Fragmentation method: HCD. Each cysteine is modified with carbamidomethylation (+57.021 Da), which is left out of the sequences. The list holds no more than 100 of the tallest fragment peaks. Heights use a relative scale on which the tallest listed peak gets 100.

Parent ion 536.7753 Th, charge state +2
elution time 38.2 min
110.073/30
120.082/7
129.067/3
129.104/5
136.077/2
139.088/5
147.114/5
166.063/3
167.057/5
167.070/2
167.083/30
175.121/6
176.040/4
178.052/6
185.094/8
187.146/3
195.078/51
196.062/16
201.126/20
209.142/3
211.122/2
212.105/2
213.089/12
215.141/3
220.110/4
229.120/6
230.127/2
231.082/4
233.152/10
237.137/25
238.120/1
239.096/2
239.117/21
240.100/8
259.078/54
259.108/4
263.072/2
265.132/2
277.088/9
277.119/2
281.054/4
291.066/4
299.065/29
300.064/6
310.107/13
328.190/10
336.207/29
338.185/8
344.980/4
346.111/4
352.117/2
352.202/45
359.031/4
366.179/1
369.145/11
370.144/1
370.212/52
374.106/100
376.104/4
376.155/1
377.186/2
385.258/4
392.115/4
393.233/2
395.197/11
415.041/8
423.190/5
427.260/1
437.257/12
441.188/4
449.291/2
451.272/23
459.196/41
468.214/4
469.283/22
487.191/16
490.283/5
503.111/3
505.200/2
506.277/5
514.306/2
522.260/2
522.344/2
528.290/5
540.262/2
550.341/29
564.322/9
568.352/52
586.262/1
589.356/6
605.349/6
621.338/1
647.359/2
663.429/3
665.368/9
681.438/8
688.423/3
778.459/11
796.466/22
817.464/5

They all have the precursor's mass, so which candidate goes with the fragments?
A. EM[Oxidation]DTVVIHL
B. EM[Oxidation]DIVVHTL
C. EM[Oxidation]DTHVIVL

B, namely EM[Oxidation]DIVVHTL. The b and y ions that match come to 4 for A, 9 for B and 4 for C.

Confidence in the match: confident
Labelled peaks: 110.073 H immonium, 201.126 int. DI-CO, 209.142 int. VH-CO, 211.122 int. HT-CO, 213.089 b2-CH4SO, 215.141 y2-H2O, 229.120 int. DI, 233.152 y2, 237.137 int. VH, 239.117 int. HT, 259.078 b2-H2O, 263.072 int. M[Oxidation]D, 277.088 b2, 328.190 int. DIV, 336.207 int. VVH, 338.185 int. VHT, 352.202 y3-H2O, 370.212 y3, 374.106 b3-H2O, 376.155 int. M[Oxidation]DI, 392.115 b3, 427.260 int. DIVV, 437.257 int. VVHT, 449.291 int. IVVH, 451.272 y4-H2O, 469.283 y4, 487.191 b4-H2O, 505.200 b4, 550.341 y5-H2O, 568.352 y5, 586.262 b5-H2O, 663.429 y6-H2O, 681.438 y6, 778.459 y7-H2O, 796.466 y7